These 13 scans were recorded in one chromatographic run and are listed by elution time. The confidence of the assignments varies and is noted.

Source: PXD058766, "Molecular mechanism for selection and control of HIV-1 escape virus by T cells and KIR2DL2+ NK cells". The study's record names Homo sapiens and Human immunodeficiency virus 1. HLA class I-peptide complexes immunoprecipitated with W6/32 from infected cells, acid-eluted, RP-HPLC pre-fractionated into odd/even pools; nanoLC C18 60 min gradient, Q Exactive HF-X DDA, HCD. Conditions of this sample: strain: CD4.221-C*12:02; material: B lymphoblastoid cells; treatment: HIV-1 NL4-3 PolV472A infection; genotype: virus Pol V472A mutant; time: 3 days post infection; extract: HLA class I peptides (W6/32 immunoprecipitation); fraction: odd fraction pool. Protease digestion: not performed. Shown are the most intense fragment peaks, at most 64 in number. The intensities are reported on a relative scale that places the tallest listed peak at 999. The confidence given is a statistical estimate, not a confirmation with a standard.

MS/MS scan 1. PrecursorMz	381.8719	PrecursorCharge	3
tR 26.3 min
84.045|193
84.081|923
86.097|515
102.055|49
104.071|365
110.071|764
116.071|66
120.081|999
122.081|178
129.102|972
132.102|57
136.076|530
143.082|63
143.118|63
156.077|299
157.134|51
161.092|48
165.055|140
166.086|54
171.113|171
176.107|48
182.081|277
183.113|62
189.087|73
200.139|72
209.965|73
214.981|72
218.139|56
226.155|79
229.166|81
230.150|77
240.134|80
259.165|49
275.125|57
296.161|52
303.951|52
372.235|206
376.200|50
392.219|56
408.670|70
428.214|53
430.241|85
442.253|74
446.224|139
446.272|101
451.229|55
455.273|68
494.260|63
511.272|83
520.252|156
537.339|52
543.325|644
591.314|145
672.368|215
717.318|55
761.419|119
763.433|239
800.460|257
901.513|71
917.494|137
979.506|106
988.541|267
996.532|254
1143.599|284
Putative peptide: FTRDIQRAH
Probability: 65%
Also possible: anything else [35%]
Assignments:
84.045|193 Imm-Q-NH3
84.081|923 unknown
86.097|515 Imm-L/I
102.055|49 unknown
104.071|365 unknown
110.071|764 Imm-H
116.071|66 unknown
120.081|999 Imm-F
122.081|178 unknown
129.102|972 unknown
132.102|57 unknown
136.076|530 unknown
143.082|63 unknown
143.118|63 unknown
156.077|299 y1
157.134|51 unknown
161.092|48 unknown
165.055|140 unknown
166.086|54 unknown
171.113|171 unknown
176.107|48 unknown
182.081|277 unknown
183.113|62 unknown
189.087|73 unknown
200.139|72 unknown
209.965|73 unknown
214.981|72 unknown
218.139|56 unknown
226.155|79 unknown
229.166|81 unknown
230.150|77 unknown
240.134|80 unknown
259.165|49 unknown
275.125|57 unknown
296.161|52 unknown
303.951|52 unknown
372.235|206 unknown
376.200|50 precursor-NH3^3
392.219|56 unknown
408.670|70 unknown
428.214|53 unknown
430.241|85 unknown
442.253|74 unknown
446.224|139 unknown
446.272|101 unknown
451.229|55 unknown
455.273|68 unknown
494.260|63 unknown
511.272|83 y4
520.252|156 b4
537.339|52 unknown
543.325|644 unknown
591.314|145 unknown
672.368|215 unknown
717.318|55 unknown
761.419|119 unknown
763.433|239 unknown
800.460|257 unknown
901.513|71 unknown
917.494|137 b7
979.506|106 y8-NH3
988.541|267 b8
996.532|254 y8
1143.599|284 precursor

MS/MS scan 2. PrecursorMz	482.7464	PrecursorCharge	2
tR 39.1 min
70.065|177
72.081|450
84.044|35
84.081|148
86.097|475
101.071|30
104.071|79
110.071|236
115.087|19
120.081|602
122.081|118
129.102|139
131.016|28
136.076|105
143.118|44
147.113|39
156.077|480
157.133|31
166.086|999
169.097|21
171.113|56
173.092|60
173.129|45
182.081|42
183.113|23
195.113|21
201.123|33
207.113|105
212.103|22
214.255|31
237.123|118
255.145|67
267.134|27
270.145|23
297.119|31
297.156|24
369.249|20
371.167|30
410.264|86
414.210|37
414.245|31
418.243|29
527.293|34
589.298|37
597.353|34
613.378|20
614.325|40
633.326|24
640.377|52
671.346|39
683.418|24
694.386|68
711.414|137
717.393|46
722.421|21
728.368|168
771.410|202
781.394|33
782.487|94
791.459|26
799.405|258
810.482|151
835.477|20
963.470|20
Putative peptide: GSIREAGGAF
Probability: 85%
Also possible: anything else [15%]
Mass error: +0.9 ppm
Taxon: Homo sapiens
Residues whose order the peaks leave open: G1-R4, E5-A6
Assignments:
70.065|177 unknown
72.081|450 unknown
84.044|35 Imm-E-H2O
84.081|148 unknown
86.097|475 Imm-L/I
101.071|30 unknown
104.071|79 unknown
110.071|236 unknown
115.087|19 unknown
120.081|602 Imm-F
122.081|118 unknown
129.102|139 unknown
131.016|28 unknown
136.076|105 unknown
143.118|44 unknown
147.113|39 unknown
156.077|480 unknown
157.133|31 unknown
166.086|999 y1
169.097|21 unknown
171.113|56 unknown
173.092|60 unknown
173.129|45 SI-CO internal
182.081|42 unknown
183.113|23 SI-H2O internal
195.113|21 unknown
201.123|33 SI internal
207.113|105 unknown
212.103|22 unknown
214.255|31 unknown
237.123|118 y2
255.145|67 unknown
267.134|27 unknown
270.145|23 unknown
297.119|31 unknown
297.156|24 unknown
369.249|20 unknown
371.167|30 unknown
410.264|86 unknown
414.210|37 unknown
414.245|31 b4
418.243|29 unknown
527.293|34 unknown
589.298|37 unknown
597.353|34 unknown
613.378|20 unknown
614.325|40 b6
633.326|24 unknown
640.377|52 unknown
671.346|39 b7
683.418|24 unknown
694.386|68 unknown
711.414|137 unknown
717.393|46 unknown
722.421|21 unknown
728.368|168 b8
771.410|202 a9
781.394|33 b9-H2O
782.487|94 unknown
791.459|26 unknown
799.405|258 b9
810.482|151 unknown
835.477|20 unknown
963.470|20 unknown
Further peaks fit a co-eluting peptide: RAADLLAVH [z=2] - 156.077 [y1], 255.145 [y2], 414.210 [b4], 527.293 [b5], 640.377 [b6], 711.414 [b7], 810.482 [b8]

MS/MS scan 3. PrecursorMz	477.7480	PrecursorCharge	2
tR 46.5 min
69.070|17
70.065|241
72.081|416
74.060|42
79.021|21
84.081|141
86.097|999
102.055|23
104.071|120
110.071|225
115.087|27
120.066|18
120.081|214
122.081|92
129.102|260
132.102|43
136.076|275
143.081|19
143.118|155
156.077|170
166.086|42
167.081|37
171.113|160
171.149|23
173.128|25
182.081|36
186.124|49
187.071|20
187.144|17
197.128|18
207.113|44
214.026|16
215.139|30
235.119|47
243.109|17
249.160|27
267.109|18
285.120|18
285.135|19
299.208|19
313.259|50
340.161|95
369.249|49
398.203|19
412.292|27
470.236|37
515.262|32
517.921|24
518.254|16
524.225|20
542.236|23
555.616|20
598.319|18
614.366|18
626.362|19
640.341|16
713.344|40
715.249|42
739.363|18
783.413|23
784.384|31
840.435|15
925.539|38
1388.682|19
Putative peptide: VAADSLLEH
Probability: 95%
Mass error: -0.4 ppm
Taxon: Homo sapiens
Residues whose order the peaks leave open: V1-A2, S5-L6
Assignments:
69.070|17 unknown
70.065|241 unknown
72.081|416 Imm-V
74.060|42 unknown
79.021|21 unknown
84.081|141 unknown
86.097|999 Imm-L/I
102.055|23 Imm-E
104.071|120 unknown
110.071|225 Imm-H
115.087|27 AA-CO internal
120.066|18 unknown
120.081|214 unknown
122.081|92 unknown
129.102|260 unknown
132.102|43 unknown
136.076|275 unknown
143.081|19 AA internal
143.118|155 a2
156.077|170 y1
166.086|42 unknown
167.081|37 unknown
171.113|160 b2
171.149|23 unknown
173.128|25 unknown
182.081|36 unknown
186.124|49 unknown
187.071|20 AD internal
187.144|17 unknown
197.128|18 unknown
207.113|44 unknown
214.026|16 unknown
215.139|30 unknown
235.119|47 unknown
243.109|17 unknown
249.160|27 unknown
267.109|18 y2-H2O
285.120|18 y2
285.135|19 unknown
299.208|19 unknown
313.259|50 unknown
340.161|95 unknown
369.249|49 unknown
398.203|19 y3
412.292|27 unknown
470.236|37 unknown
515.262|32 unknown
517.921|24 unknown
518.254|16 unknown
524.225|20 unknown
542.236|23 unknown
555.616|20 unknown
598.319|18 y5
614.366|18 unknown
626.362|19 unknown
640.341|16 unknown
713.344|40 y6
715.249|42 unknown
739.363|18 unknown
783.413|23 unknown
784.384|31 y7
840.435|15 unknown
925.539|38 unknown
1388.682|19 unknown

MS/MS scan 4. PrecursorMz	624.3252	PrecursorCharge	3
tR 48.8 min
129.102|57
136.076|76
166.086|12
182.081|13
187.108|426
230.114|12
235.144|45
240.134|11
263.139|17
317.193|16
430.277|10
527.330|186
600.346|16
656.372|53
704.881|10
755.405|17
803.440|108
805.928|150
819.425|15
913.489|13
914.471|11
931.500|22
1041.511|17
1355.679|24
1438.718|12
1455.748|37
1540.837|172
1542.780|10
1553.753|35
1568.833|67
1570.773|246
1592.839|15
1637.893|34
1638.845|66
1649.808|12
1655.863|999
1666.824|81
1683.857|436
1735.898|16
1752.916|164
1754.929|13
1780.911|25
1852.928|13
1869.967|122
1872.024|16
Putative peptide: no reliable match

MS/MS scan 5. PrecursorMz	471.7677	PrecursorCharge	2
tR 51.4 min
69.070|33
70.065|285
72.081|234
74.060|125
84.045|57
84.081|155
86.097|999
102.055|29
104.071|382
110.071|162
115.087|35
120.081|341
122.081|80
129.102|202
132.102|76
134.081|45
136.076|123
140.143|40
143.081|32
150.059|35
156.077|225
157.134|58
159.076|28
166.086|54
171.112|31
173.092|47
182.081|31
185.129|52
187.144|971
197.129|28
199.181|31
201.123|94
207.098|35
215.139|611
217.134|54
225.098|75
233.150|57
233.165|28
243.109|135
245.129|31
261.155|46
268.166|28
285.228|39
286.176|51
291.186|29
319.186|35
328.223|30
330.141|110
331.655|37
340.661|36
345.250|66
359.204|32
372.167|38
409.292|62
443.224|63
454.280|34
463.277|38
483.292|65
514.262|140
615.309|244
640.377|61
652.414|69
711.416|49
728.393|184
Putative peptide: TLITALSSH
Probability: 99%
Mass error: +2.8 ppm
Taxon: Homo sapiens
Residues whose order the peaks leave open: T1-L2
Assignments:
69.070|33 unknown
70.065|285 unknown
72.081|234 unknown
74.060|125 a1
84.045|57 unknown
84.081|155 unknown
86.097|999 Imm-L/I
102.055|29 unknown
104.071|382 unknown
110.071|162 Imm-H
115.087|35 unknown
120.081|341 unknown
122.081|80 unknown
129.102|202 unknown
132.102|76 unknown
134.081|45 unknown
136.076|123 unknown
140.143|40 unknown
143.081|32 unknown
150.059|35 unknown
156.077|225 y1
157.134|58 AL-CO internal
159.076|28 unknown
166.086|54 unknown
171.112|31 unknown
173.092|47 TA internal
182.081|31 unknown
185.129|52 AL internal
187.144|971 a2
197.129|28 b2-H2O
199.181|31 unknown
201.123|94 LS internal
207.098|35 unknown
215.139|611 b2
217.134|54 unknown
225.098|75 y2-H2O
233.150|57 unknown
233.165|28 unknown
243.109|135 y2
245.129|31 unknown
261.155|46 unknown
268.166|28 ITA-H2O internal
285.228|39 unknown
286.176|51 ITA internal
291.186|29 unknown
319.186|35 unknown
328.223|30 b3
330.141|110 y3
331.655|37 unknown
340.661|36 unknown
345.250|66 unknown
359.204|32 unknown
372.167|38 unknown
409.292|62 unknown
443.224|63 y4
454.280|34 unknown
463.277|38 unknown
483.292|65 unknown
514.262|140 y5
615.309|244 y6
640.377|61 unknown
652.414|69 unknown
711.416|49 unknown
728.393|184 y7

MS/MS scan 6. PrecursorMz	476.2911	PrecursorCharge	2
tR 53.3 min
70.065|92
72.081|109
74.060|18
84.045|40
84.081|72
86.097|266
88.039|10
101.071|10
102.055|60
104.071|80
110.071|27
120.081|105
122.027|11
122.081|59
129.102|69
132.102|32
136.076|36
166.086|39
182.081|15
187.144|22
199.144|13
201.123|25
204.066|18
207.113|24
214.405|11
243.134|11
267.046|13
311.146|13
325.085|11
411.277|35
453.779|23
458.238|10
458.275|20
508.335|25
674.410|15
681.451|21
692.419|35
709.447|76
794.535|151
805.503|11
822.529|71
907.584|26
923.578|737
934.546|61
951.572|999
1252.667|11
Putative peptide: not identified

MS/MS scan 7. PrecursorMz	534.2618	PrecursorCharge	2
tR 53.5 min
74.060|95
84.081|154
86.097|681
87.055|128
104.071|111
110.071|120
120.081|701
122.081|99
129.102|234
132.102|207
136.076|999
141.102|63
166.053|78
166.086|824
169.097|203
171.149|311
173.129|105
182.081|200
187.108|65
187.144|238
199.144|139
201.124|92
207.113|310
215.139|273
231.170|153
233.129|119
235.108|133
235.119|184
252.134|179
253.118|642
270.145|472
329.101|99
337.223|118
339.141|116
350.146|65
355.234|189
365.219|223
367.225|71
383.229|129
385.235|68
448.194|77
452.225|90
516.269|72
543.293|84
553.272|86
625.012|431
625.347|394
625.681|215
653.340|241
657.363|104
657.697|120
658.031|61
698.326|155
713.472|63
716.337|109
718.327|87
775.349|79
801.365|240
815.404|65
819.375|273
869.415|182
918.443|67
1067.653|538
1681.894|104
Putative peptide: NSHLTYVSF
Probability: 95%
Mass error: +0.6 ppm
Taxon: Homo sapiens
Residues whose order the peaks leave open: N1-H3
Assignments:
74.060|95 Imm-T
84.081|154 unknown
86.097|681 Imm-L/I
87.055|128 a1
104.071|111 unknown
110.071|120 Imm-H
120.081|701 Imm-F
122.081|99 unknown
129.102|234 unknown
132.102|207 unknown
136.076|999 Imm-Y
141.102|63 unknown
166.053|78 unknown
166.086|824 y1
169.097|203 unknown
171.149|311 unknown
173.129|105 unknown
182.081|200 unknown
187.108|65 unknown
187.144|238 unknown
199.144|139 unknown
201.124|92 unknown
207.113|310 unknown
215.139|273 unknown
231.170|153 unknown
233.129|119 unknown
235.108|133 y2-H2O
235.119|184 unknown
252.134|179 unknown
253.118|642 y2
270.145|472 unknown
329.101|99 unknown
337.223|118 unknown
339.141|116 b3
350.146|65 unknown
355.234|189 unknown
365.219|223 unknown
367.225|71 unknown
383.229|129 unknown
385.235|68 unknown
448.194|77 unknown
452.225|90 b4
516.269|72 unknown
543.293|84 unknown
553.272|86 b5
625.012|431 unknown
625.347|394 unknown
625.681|215 unknown
653.340|241 unknown
657.363|104 unknown
657.697|120 unknown
658.031|61 unknown
698.326|155 b6-H2O
713.472|63 unknown
716.337|109 b6
718.327|87 unknown
775.349|79 unknown
801.365|240 unknown
815.404|65 b7
819.375|273 unknown
869.415|182 unknown
918.443|67 unknown
1067.653|538 unknown
1681.894|104 unknown

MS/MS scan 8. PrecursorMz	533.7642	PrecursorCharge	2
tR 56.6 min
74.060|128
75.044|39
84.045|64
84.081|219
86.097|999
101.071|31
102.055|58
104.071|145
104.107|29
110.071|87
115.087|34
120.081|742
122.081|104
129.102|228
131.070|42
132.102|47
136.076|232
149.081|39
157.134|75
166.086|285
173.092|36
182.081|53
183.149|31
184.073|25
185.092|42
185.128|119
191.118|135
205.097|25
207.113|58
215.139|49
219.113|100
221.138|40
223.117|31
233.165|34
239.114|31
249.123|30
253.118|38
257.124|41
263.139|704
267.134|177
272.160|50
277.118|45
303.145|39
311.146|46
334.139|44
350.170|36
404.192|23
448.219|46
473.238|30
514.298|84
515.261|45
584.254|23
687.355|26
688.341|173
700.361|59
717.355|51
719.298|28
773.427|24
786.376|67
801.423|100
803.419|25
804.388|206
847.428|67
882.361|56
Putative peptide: KGFDPTASPF
Probability: 85%
Also possible: anything else [15%]
Mass error: +0.7 ppm
Taxon: Homo sapiens
Residues whose order the peaks leave open: K1-D4, P5-A7
Assignments:
74.060|128 Imm-T
75.044|39 unknown
84.045|64 unknown
84.081|219 Imm-K-NH3
86.097|999 unknown
101.071|31 unknown
102.055|58 unknown
104.071|145 unknown
104.107|29 unknown
110.071|87 unknown
115.087|34 unknown
120.081|742 Imm-F
122.081|104 unknown
129.102|228 unknown
131.070|42 unknown
132.102|47 unknown
136.076|232 unknown
149.081|39 unknown
157.134|75 unknown
166.086|285 y1
173.092|36 unknown
182.081|53 unknown
183.149|31 unknown
184.073|25 unknown
185.092|42 unknown
185.128|119 unknown
191.118|135 unknown
205.097|25 unknown
207.113|58 unknown
215.139|49 unknown
219.113|100 unknown
221.138|40 unknown
223.117|31 unknown
233.165|34 unknown
239.114|31 unknown
249.123|30 unknown
253.118|38 unknown
257.124|41 unknown
263.139|704 y2
267.134|177 unknown
272.160|50 unknown
277.118|45 unknown
303.145|39 unknown
311.146|46 unknown
334.139|44 unknown
350.170|36 y3
404.192|23 unknown
448.219|46 b4
473.238|30 unknown
514.298|84 unknown
515.261|45 unknown
584.254|23 unknown
687.355|26 unknown
688.341|173 unknown
700.361|59 unknown
717.355|51 b7
719.298|28 unknown
773.427|24 unknown
786.376|67 b8-H2O
801.423|100 unknown
803.419|25 unknown
804.388|206 b8
847.428|67 unknown
882.361|56 unknown

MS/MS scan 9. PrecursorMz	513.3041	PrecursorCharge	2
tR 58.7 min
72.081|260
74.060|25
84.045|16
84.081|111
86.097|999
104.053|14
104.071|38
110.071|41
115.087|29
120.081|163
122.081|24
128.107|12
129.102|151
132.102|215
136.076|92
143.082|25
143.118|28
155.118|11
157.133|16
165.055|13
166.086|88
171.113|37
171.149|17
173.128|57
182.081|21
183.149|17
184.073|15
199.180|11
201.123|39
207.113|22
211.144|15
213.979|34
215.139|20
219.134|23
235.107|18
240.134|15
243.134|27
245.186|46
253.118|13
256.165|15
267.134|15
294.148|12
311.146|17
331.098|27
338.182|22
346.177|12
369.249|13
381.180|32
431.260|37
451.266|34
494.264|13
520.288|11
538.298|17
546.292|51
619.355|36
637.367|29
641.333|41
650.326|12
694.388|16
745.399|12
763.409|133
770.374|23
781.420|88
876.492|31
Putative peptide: ISHLSVGSIL
Probability: 99%
Mass error: +1.9 ppm
Taxon: Homo sapiens
Residues whose order the peaks leave open: I1-S2
Assignments:
72.081|260 Imm-V
74.060|25 unknown
84.045|16 unknown
84.081|111 unknown
86.097|999 Imm-L/I
104.053|14 unknown
104.071|38 unknown
110.071|41 Imm-H
115.087|29 unknown
120.081|163 unknown
122.081|24 unknown
128.107|12 unknown
129.102|151 unknown
132.102|215 y1
136.076|92 unknown
143.082|25 unknown
143.118|28 unknown
155.118|11 unknown
157.133|16 unknown
165.055|13 unknown
166.086|88 unknown
171.113|37 unknown
171.149|17 unknown
173.128|57 a2
182.081|21 unknown
183.149|17 unknown
184.073|15 unknown
199.180|11 unknown
201.123|39 b2
207.113|22 unknown
211.144|15 unknown
213.979|34 unknown
215.139|20 unknown
219.134|23 unknown
235.107|18 unknown
240.134|15 unknown
243.134|27 unknown
245.186|46 y2
253.118|13 unknown
256.165|15 unknown
267.134|15 unknown
294.148|12 unknown
311.146|17 unknown
331.098|27 unknown
338.182|22 b3
346.177|12 unknown
369.249|13 unknown
381.180|32 unknown
431.260|37 unknown
451.266|34 b4
494.264|13 unknown
520.288|11 b5-H2O
538.298|17 b5
546.292|51 unknown
619.355|36 b6-H2O
637.367|29 b6
641.333|41 unknown
650.326|12 unknown
694.388|16 b7
745.399|12 unknown
763.409|133 b8-H2O
770.374|23 unknown
781.420|88 b8
876.492|31 b9-H2O
Further peaks fit a co-eluting peptide: AAIEFISKM[Oxidation] [z=2] - 143.082 [b2], 256.165 [b3], 294.148 [y2], 381.180 [y3], 494.264 [y4], 641.333 [y5], 770.374 [y6]

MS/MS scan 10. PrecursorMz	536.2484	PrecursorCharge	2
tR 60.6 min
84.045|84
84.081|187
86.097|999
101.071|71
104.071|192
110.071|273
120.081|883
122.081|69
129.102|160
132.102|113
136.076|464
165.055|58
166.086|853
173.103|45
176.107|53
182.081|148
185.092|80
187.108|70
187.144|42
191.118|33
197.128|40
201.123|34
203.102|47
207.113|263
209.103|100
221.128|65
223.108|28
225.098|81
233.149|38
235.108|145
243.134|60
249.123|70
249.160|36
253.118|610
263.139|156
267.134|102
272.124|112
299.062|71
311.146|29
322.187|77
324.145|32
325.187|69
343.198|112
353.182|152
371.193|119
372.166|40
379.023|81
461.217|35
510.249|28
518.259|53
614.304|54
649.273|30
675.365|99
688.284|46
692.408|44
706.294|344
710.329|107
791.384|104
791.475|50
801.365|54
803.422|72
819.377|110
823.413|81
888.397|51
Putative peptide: HSFYNGLSF
Probability: 95%
Mass error: +0.1 ppm
Taxon: Homo sapiens
Residues whose order the peaks leave open: H1-S2, Y4-N5
Assignments:
84.045|84 unknown
84.081|187 unknown
86.097|999 Imm-L/I
101.071|71 unknown
104.071|192 unknown
110.071|273 Imm-H
120.081|883 Imm-F
122.081|69 unknown
129.102|160 unknown
132.102|113 unknown
136.076|464 Imm-Y
165.055|58 unknown
166.086|853 y1
173.103|45 unknown
176.107|53 unknown
182.081|148 unknown
185.092|80 unknown
187.108|70 unknown
187.144|42 unknown
191.118|33 unknown
197.128|40 unknown
201.123|34 LS internal
203.102|47 unknown
207.113|263 unknown
209.103|100 unknown
221.128|65 unknown
223.108|28 unknown
225.098|81 b2
233.149|38 unknown
235.108|145 y2-H2O
243.134|60 unknown
249.123|70 unknown
249.160|36 unknown
253.118|610 y2
263.139|156 unknown
267.134|102 unknown
272.124|112 unknown
299.062|71 unknown
311.146|29 unknown
322.187|77 unknown
324.145|32 unknown
325.187|69 unknown
343.198|112 unknown
353.182|152 unknown
371.193|119 unknown
372.166|40 b3
379.023|81 unknown
461.217|35 unknown
510.249|28 unknown
518.259|53 unknown
614.304|54 unknown
649.273|30 b5
675.365|99 unknown
688.284|46 b6-H2O
692.408|44 unknown
706.294|344 b6
710.329|107 unknown
791.384|104 a7
791.475|50 unknown
801.365|54 b7-H2O
803.422|72 unknown
819.377|110 b7
823.413|81 unknown
888.397|51 b8-H2O

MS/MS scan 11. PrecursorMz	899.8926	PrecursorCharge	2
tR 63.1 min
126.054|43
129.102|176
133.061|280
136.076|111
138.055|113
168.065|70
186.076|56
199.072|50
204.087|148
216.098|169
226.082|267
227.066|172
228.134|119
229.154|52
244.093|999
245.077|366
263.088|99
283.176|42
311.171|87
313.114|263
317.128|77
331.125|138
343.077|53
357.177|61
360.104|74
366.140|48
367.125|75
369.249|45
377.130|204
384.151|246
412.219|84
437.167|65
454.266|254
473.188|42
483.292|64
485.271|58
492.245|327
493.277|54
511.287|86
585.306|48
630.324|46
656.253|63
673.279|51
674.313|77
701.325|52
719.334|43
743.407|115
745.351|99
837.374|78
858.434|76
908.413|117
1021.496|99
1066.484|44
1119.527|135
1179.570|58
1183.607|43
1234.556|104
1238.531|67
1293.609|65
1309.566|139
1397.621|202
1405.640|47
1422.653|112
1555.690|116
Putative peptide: unidentified

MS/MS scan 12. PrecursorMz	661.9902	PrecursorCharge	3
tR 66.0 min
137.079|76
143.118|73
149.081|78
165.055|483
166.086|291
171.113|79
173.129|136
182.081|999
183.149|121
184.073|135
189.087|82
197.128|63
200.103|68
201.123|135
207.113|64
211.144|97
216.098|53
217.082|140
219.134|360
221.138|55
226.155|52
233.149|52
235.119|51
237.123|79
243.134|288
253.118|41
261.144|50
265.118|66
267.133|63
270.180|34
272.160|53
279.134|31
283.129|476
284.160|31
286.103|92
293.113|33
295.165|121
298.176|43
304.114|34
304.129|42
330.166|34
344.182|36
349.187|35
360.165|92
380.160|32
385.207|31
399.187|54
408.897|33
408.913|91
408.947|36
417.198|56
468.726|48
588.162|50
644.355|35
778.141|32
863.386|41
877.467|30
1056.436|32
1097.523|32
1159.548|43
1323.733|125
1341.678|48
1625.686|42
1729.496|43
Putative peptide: no confident match

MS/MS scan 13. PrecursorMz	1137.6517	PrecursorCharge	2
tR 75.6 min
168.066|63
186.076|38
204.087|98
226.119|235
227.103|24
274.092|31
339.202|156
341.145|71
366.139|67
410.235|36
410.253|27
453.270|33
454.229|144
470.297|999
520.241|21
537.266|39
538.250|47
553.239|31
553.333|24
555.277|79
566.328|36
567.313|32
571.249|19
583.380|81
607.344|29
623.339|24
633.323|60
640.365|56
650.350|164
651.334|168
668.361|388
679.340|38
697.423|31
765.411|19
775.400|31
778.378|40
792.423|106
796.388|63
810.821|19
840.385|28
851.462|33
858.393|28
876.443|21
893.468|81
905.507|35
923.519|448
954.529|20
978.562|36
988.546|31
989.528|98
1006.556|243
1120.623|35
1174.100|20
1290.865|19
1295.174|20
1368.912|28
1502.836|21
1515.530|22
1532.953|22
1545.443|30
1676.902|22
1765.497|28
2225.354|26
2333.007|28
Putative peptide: unknown